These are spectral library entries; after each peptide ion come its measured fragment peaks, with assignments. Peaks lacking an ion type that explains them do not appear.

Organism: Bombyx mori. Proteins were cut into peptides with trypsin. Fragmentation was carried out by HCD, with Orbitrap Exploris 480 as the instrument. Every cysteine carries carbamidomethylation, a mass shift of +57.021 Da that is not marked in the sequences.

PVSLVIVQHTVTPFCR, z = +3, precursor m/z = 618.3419
```
169.135|100% = a2
175.120|37% = y1
880.443|32% = y7
197.130|31% = b2
300.194|28% = int VSL
1017.500|24% = y8
1145.557|21% = y9
779.393|20% = y6
579.271|18% = y4
680.322|17% = y5
1244.637|14% = y10
284.163|14% = b3
```
Posterior probability: 99%

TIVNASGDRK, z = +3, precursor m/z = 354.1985
```
187.145|100% = a2
633.335|28% = y6
562.298|26% = y5
747.380|24% = y7
214.120|17% = int VN
475.266|14% = y4
215.142|12% = b2
129.103|11% = y1-H2O
185.166|9% = int IV-CO
303.216|8% = y2
158.093|8% = int NA-CO
730.354|7% = y7-NH3
147.114|6% = y1
374.195|6% = y7++
130.087|5% = y1-NH3
186.089|5% = int NA
285.156|4% = int VNA
186.124|3% = int VN-CO
423.729|3% = y8++
213.161|3% = int IV
```
Posterior probability: 99%